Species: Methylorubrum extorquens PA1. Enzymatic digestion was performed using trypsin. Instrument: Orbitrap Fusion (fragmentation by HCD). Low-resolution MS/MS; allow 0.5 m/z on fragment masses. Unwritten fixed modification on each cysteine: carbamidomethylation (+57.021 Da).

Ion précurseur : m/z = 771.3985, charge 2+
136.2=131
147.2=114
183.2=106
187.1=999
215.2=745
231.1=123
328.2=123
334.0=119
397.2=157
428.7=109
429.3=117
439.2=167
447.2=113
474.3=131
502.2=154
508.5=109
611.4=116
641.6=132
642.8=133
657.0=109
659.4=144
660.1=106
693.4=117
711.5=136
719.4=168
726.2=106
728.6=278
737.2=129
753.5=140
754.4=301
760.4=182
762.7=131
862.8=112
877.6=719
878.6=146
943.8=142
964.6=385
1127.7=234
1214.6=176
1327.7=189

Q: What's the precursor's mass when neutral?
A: Subtract 1.00728 from the m/z and multiply the result by 2: 1540.782 Da.

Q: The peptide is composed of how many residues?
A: Residue count: 14.

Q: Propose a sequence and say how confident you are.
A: TILSYSPYDNVAAK
Reliability: confident

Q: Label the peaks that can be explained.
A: 136.2: imm Y, 147.2: y1, 187.1: a2, 215.2: b2, 328.2: b3, 397.2: b4-H2O, 762.7: parent-H2O^2, 877.6: y8, 878.6: y8+i, 964.6: y9, 1127.7: y10, 1214.6: y11, 1327.7: y12

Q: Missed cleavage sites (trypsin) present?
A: None.